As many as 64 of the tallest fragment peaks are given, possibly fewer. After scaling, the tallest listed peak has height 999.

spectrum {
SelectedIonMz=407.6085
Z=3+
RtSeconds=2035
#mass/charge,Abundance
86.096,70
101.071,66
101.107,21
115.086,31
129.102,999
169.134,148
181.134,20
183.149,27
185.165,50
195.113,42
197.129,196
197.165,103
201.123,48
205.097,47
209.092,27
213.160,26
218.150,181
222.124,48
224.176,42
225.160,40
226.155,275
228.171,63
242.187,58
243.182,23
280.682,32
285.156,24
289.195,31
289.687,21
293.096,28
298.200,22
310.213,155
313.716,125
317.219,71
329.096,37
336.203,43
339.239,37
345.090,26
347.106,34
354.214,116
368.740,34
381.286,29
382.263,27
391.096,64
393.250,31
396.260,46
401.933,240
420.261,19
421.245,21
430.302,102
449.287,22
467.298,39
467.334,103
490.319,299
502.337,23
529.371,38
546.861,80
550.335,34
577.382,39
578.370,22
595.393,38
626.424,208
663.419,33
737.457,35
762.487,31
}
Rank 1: KLPKQPVIVKA (0.99)
Mods: none; Formula: C58H105N15O13; Calculated mass: 1219.8016 Da; Bonds covered: 9 of 10; Organism: Homo sapiens; Measured neutral mass: 1219.804 Da
Peak assignments: 490.32 is y9^2; 401.93 is parent-17^3; 626.42 is y6; 218.15 is y2; 310.21 is internal PVI; 313.72 is y6^2; 354.21 is internal PKQ; 467.33 is b4; 430.30 is y4; 546.86 is y10^2; 317.22 is y3; 86.10 is imm L/I; 101.07 is imm Q; 242.19 is b2; 201.12 is y2-17; 396.26 is b7^2; 224.18 is b2-18; 225.16 is b2-17; 467.30 is internal LPKQ; 577.38 is b5-18; 595.39 is b5; 529.37 is y5; 339.24 is b3; 737.46 is y7-17; 550.34 is internal PKQPV; 663.42 is internal PKQPVI; 289.20 is b5-18^2; 502.34 is b9^2; 298.20 is b5^2; 578.37 is b5-17; 289.69 is b5-17^2; 101.11 is a1

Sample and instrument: Taxon: Homo sapiens. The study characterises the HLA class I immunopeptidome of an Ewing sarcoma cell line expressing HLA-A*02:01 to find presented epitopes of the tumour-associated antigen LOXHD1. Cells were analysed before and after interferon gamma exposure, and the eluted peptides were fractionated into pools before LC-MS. No protease was added before measurement. Acquired on Orbitrap Fusion with HCD.